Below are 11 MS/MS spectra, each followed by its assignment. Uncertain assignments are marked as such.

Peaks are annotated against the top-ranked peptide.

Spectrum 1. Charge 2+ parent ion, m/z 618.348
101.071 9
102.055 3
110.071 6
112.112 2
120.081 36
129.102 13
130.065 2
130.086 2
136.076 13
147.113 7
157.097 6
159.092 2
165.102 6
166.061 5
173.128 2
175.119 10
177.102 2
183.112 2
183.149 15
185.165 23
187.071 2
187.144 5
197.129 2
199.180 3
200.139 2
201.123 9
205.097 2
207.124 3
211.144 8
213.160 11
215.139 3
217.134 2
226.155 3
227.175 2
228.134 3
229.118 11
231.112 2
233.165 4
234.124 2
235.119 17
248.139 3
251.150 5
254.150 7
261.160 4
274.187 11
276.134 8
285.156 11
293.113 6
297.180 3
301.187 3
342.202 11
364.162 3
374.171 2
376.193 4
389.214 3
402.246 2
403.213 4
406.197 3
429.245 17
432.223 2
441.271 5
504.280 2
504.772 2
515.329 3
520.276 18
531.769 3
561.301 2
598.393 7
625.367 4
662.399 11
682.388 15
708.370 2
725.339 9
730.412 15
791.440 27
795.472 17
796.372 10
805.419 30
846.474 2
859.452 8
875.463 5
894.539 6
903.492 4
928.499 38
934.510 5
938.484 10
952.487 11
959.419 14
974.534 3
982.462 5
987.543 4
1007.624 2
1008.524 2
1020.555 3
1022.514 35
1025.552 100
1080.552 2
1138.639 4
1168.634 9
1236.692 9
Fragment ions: no assignments
First choice: not identified
Neutral mass: 1234.681 Da

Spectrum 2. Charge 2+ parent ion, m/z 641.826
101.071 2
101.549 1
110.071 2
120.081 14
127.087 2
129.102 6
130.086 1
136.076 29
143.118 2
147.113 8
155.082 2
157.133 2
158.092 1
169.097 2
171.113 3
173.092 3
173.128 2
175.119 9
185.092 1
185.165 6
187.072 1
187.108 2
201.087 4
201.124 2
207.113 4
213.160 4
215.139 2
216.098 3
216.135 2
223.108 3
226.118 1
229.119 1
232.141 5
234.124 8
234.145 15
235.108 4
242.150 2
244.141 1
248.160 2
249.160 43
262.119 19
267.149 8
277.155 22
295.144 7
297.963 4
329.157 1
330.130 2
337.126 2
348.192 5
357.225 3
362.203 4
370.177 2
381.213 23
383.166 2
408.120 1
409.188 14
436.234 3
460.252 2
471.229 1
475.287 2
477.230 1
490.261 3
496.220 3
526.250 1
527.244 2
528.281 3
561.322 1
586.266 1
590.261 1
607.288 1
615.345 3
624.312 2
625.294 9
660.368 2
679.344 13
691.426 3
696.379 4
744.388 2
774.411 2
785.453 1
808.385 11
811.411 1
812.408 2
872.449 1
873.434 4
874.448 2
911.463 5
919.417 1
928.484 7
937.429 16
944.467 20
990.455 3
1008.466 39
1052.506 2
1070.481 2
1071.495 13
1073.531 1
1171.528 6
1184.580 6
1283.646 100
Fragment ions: no assignments
First choice: unknown
Neutral mass: 1281.637 Da

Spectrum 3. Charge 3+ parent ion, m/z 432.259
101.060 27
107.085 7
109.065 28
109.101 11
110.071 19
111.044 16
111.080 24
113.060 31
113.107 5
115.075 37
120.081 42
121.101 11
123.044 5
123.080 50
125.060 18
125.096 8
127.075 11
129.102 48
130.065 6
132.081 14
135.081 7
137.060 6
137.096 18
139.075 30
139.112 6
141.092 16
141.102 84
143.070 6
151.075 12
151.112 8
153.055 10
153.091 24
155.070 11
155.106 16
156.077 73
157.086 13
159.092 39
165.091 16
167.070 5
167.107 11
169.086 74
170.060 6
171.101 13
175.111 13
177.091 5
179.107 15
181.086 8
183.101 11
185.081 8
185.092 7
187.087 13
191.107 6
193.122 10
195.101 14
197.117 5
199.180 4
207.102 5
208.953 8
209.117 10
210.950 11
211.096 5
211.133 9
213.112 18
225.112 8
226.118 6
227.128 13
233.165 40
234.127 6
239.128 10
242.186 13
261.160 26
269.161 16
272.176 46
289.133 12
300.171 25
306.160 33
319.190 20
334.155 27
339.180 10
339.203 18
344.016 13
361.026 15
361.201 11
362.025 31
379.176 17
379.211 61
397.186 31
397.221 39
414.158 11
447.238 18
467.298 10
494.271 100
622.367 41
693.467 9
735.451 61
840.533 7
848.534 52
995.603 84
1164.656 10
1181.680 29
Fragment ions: no assignments
First choice: none found
Neutral mass: 1293.755 Da

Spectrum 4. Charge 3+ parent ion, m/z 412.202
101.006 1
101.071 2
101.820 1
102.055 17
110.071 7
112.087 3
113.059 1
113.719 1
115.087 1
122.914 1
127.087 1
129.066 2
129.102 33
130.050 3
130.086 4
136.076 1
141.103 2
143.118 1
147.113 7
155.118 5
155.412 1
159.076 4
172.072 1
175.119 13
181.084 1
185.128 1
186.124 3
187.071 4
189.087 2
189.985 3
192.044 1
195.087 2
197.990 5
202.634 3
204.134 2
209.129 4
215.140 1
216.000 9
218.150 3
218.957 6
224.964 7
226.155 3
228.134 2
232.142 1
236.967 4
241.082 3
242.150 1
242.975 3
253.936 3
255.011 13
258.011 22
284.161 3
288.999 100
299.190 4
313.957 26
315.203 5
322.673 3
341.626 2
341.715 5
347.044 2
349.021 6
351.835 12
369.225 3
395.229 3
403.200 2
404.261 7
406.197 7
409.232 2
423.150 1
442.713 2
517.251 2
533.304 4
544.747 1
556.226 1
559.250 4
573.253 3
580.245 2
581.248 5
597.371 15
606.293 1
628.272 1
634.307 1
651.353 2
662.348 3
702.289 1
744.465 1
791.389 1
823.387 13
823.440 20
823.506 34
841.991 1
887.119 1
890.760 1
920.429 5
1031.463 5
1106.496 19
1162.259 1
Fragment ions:
* 1106.496 = y9
* 102.055 = imm E
* 175.119 = y1
* 404.261 = y3
* 406.197 = precursor-18^3+
* 1031.463 = y8-18
* 920.429 = y7
* 533.304 = y4
* 202.634 = y3^2+
* 112.087 = imm R-17
* 186.124 = b2
* 573.253 = b5
* 322.673 = y5-18^2+
* 662.348 = y5
* 556.226 = b5-17
* 791.389 = y6
* 702.289 = b6
* 544.747 = y9-18^2+
First choice: KGEEEEETKR (confidence 0.90)
Mods: none
Bonds covered: 8 of 9
Neutral mass: 1233.584 Da
Residues whose order the peaks leave open: T8-K9

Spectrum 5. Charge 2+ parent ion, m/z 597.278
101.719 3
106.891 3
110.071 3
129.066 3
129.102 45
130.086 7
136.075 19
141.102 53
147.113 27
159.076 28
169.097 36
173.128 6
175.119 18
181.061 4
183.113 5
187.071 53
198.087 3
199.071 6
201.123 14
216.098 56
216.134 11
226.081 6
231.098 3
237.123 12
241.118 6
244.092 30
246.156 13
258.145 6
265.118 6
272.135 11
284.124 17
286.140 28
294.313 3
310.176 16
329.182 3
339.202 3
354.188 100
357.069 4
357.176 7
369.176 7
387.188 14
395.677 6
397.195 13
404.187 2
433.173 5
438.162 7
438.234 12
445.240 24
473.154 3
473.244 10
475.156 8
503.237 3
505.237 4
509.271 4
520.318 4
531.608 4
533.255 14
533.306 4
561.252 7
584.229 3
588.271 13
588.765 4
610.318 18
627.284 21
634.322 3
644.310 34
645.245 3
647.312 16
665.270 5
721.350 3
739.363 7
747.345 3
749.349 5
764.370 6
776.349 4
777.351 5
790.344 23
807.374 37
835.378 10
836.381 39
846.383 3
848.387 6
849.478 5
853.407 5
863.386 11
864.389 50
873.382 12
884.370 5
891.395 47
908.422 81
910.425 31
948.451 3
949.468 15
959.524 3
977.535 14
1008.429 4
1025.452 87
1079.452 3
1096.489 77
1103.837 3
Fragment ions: no assignments
First choice: no peptide assigned
Neutral mass: 1192.541 Da

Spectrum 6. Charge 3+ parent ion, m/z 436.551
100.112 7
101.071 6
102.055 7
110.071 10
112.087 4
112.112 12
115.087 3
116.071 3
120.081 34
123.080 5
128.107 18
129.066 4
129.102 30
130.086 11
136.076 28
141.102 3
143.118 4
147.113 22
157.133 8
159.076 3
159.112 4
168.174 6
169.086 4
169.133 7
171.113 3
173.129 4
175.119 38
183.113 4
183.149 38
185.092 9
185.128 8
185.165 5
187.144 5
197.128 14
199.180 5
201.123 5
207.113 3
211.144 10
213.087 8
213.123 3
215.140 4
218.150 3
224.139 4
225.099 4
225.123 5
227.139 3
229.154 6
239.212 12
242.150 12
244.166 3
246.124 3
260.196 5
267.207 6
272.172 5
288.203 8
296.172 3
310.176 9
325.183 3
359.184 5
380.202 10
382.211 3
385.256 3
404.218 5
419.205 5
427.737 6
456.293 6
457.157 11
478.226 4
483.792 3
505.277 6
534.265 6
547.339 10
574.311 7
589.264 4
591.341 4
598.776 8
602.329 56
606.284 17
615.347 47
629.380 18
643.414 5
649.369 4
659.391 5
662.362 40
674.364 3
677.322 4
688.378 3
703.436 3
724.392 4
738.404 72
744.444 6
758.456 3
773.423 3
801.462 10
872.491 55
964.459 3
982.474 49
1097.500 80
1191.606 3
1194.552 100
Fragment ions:
* 1194.552 = y9
* 1097.500 = y8
* 738.404 = y5
* 982.474 = y7
* 175.119 = y1
* 183.149 = a2
* 120.081 = imm F
* 136.076 = imm Y
* 457.157 = internal PDED
* 211.144 = b2
* 574.311 = y4-17
* 102.055 = imm E
* 589.264 = y9-17^2+
* 591.341 = y4
* 112.087 = imm R-17
* 964.459 = y7-18
* 296.172 = y4^2+
First choice: LPDEDFPYRR (confidence 0.70); else something unlisted (confidence 0.30)
Neutral mass: 1306.631 Da

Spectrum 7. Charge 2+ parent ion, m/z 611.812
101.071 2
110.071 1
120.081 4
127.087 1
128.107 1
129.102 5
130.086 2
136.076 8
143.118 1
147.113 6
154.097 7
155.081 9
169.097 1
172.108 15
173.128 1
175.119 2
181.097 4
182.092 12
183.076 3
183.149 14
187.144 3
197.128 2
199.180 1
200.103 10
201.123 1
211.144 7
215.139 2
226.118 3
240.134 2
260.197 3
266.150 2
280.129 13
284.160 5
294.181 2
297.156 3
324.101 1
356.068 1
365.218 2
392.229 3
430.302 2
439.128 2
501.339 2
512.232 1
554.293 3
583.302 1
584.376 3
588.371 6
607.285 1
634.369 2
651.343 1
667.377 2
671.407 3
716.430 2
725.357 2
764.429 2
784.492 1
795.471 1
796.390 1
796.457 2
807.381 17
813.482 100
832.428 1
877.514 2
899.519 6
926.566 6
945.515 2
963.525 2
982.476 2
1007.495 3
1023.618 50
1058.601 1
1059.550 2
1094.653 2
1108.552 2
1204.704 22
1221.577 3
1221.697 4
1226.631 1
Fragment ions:
* 136.076 = imm Y
* 899.519 = y8
* 147.113 = y1
* 129.102 = y1-18
* 671.407 = y6
* 584.376 = y5
* 260.197 = y2
* 1059.550 = y9
* 130.086 = y1-17
* 101.071 = imm Q
* 439.128 = b3
* 784.492 = y7
* 324.101 = b2
First choice: YC[Carbamidomethyl]DLSPVQLK (confidence 0.90)
Mods: carbamidomethylation on C2
Bonds covered: 7 of 9
Neutral mass: 1221.609 Da
Residues whose order the peaks leave open: P6-Q8

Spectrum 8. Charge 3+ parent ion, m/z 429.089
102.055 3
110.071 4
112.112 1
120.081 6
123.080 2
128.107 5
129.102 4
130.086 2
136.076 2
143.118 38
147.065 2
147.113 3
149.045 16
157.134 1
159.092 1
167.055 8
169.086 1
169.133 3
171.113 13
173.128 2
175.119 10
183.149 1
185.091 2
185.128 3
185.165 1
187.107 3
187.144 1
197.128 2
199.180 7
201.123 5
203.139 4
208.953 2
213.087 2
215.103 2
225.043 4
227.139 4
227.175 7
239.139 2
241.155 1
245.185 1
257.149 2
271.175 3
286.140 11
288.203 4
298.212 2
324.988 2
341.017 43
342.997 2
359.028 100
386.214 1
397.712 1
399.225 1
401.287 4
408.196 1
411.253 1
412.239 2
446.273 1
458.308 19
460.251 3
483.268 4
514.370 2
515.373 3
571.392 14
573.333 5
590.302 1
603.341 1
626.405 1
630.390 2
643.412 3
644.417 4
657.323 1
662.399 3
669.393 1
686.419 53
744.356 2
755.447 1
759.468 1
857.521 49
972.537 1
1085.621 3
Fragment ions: no assignments
First choice: no reliable match
Neutral mass: 1284.245 Da

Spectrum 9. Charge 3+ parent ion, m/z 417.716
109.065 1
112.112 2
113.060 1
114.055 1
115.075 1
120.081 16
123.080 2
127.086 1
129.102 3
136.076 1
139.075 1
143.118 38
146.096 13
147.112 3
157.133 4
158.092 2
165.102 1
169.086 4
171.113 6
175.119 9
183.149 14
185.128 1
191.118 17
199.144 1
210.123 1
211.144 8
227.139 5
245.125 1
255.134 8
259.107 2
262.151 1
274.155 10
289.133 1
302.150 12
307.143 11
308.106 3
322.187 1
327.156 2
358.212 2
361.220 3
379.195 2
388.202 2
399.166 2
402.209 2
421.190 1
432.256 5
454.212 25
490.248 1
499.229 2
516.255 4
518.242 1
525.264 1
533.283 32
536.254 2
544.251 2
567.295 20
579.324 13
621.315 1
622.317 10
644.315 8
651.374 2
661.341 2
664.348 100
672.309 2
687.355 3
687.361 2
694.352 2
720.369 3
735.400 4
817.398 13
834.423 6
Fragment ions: no assignments
First choice: unidentified
Neutral mass: 1250.126 Da

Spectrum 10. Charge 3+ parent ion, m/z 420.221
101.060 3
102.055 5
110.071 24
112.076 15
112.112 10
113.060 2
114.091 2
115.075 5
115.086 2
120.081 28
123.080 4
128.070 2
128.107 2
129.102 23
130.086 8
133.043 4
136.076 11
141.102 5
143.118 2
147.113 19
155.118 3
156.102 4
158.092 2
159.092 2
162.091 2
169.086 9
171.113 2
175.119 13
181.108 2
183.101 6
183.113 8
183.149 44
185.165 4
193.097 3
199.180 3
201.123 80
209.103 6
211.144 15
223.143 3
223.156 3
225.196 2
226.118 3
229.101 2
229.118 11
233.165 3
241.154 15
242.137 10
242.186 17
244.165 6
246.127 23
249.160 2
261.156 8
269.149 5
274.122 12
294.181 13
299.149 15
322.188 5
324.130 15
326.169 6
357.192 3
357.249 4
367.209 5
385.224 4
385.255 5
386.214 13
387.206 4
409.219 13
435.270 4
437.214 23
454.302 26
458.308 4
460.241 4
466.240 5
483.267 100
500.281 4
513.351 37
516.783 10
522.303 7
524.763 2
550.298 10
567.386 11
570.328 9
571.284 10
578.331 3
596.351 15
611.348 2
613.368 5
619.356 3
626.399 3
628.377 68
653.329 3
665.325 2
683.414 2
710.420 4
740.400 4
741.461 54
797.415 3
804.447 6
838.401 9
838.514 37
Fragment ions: no assignments
First choice: unassigned
Neutral mass: 1257.641 Da

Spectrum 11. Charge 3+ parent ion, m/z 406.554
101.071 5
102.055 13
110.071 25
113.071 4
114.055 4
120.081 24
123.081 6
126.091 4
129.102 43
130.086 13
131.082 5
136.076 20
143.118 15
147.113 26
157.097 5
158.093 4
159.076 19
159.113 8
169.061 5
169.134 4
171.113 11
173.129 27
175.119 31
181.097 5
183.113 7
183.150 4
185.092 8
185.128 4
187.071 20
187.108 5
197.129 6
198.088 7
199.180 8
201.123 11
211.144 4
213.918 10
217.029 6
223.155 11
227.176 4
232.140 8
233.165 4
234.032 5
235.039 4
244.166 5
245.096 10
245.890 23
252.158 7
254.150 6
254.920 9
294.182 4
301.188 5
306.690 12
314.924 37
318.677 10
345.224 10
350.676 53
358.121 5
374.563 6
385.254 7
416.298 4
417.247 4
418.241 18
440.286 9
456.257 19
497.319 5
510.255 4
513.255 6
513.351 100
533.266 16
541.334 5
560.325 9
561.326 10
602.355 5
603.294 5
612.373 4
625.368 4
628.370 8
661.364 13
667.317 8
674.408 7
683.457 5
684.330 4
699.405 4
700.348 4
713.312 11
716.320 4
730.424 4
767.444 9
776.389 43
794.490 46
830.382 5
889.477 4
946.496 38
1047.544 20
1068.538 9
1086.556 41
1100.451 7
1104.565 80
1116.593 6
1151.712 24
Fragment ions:
* 1104.565 = y11
* 776.389 = y7
* 1086.556 = y11-18
* 946.496 = y9
* 175.119 = y1
* 1047.544 = y10
* 418.241 = y4
* 533.266 = y5
* 143.118 = a2
* 661.364 = y6
* 171.113 = b2
* 254.150 = b3-18
* 244.166 = a3
* 889.477 = y8
* 158.093 = y1-17
First choice: IGTGIDKDSGVR (confidence 0.99)
Mods: none
Bonds covered: 9 of 11
Neutral mass: 1216.640 Da
Residues whose order the peaks leave open: S9-V11

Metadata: The analysed material came from Nicotiana benthamiana. Digested with trypsin. Fragment peaks have been charge-reduced to 1+ wherever their charge could be determined.